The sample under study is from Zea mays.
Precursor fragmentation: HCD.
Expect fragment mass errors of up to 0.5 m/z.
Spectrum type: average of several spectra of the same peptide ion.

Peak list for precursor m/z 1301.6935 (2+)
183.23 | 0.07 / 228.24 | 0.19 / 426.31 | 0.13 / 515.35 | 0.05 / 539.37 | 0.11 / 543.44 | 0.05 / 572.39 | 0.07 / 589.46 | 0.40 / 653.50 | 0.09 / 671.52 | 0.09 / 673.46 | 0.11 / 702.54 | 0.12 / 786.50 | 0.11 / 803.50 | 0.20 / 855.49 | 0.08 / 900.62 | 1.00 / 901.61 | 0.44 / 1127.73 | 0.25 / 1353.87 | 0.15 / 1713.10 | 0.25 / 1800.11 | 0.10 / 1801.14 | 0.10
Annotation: y8 900.62 | y8 iso1 901.61 | y5 589.46 | y15 1713.10 | y10 1127.73 | b7 or y7 803.50 | y12 1353.87 | y6 702.54 | b7-NH3 or y7-NH3 786.50 | y16 iso1 1801.14 | y16 1800.11 | b2-H2O 183.23 | y5-NH3 572.39 | b5-NH3 543.44
Best match: SLMDINESPVYLLLNPTINLSQK
Certainty: 90%
Explained intensity: 80%
Residues whose order the peaks leave open: S1-E7, P9-Y11, L14-N15, P16-T17, N19-K23